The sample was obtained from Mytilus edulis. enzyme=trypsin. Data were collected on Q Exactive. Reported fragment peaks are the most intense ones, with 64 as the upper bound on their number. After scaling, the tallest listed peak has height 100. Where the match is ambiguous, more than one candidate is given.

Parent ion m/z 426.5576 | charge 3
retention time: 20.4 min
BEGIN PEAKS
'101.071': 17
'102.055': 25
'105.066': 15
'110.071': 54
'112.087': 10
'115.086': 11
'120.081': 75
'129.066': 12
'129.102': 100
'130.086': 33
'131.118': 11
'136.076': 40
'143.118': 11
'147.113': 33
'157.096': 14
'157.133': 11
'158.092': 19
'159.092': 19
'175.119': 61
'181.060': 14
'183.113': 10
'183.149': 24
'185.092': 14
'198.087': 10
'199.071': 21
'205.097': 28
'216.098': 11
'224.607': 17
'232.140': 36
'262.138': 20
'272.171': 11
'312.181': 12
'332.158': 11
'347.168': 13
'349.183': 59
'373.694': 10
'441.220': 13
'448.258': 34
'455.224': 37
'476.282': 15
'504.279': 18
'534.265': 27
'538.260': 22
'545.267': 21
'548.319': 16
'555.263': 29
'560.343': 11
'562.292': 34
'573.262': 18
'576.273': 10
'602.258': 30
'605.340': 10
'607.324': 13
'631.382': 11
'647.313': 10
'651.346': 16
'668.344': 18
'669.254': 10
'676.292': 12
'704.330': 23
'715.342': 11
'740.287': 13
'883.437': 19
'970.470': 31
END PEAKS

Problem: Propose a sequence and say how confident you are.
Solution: LPPSSQINHER (99%)

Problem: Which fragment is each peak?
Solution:
101.07 → imm Q
102.06 → imm E
110.07 → imm H
112.09 → imm R-NH3
158.09 → y1-NH3
175.12 → y1
183.15 → a2
441.22 → y3
534.27 → y9++
555.26 → y4
668.34 → y5
883.44 → y7
970.47 → y8